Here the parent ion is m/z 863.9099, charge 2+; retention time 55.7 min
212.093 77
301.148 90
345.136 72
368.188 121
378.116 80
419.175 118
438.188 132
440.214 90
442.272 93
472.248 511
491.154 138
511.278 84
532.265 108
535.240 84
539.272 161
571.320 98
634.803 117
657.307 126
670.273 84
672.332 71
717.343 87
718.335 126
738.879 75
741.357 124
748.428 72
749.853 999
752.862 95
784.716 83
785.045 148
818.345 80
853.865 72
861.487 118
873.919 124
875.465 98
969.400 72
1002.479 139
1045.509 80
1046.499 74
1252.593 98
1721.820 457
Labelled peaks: 532.265 = y4 | 717.343 = y6 +AN | 1002.479 = y9 +DAV | 749.853 = y14²⁺ | 440.214 = b4 | 539.272 = b5 +V | 741.357 = y14-NH3²⁺ | 511.278 = a5 | 368.188 = int(PNVG)
Rank 1: DLPNVGEDAVANLDER
Reliability: strong
Mods: none
Mass error: -6.8 ppm
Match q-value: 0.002
Precursor neutral mass: 1725.805 Da
Residues whose order the peaks leave open: D1-L2, P3-N4, G6-E7, D8-V10, A11-N12, L13-R16

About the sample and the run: The digesting enzyme was trypsin.